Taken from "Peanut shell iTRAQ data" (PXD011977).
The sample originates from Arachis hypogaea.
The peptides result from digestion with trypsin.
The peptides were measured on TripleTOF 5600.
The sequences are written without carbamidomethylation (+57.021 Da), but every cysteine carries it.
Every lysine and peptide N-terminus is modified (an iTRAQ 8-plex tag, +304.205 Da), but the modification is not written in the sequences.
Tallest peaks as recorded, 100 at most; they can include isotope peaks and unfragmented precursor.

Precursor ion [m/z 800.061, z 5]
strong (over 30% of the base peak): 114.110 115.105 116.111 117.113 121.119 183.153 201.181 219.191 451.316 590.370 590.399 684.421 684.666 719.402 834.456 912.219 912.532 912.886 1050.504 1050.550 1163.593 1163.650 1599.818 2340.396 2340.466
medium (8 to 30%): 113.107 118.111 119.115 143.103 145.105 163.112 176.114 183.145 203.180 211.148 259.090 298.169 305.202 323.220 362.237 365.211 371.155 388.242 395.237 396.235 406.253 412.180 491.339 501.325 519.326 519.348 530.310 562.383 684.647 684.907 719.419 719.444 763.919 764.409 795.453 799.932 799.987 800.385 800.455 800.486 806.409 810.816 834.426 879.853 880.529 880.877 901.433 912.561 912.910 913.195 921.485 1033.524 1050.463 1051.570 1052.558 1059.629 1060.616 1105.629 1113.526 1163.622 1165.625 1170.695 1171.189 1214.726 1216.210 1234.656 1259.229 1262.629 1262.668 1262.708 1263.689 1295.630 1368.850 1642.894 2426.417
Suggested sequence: TLAEN(deam)SELVPPLSPGQEIIRPIENPIKK
How sure: 0.90
Not ruled out: none
Molecular formula: C159[13C]21H303N44[15N]3O53
Monoisotopic mass: 3995.3075 Da
Bonds covered: 12 of 27
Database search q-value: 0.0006
Order not shown by the fragments: P11-S13, P14-K27
What each peak is: reporter (113.107); reporter (114.110); reporter (115.105); reporter (116.111); reporter (117.113); reporter (118.111); reporter (119.115); reporter (121.119); b1 (406.253); int(PGQE) (412.180); y1 (451.316); a2 (491.339); b2-H2O (501.325); b2 (519.348); a3 (562.383); b3 (590.370); b4 (719.419); b5 (834.456); y18³⁺ (879.853); y19³⁺ (912.219); y19³⁺ 13C (912.561); b6 (921.485); b7 (1050.504); b8 (1163.622); y15²⁺ (1170.695); y15²⁺ 13C (1171.189); b9 (1262.668); y15 (2340.396)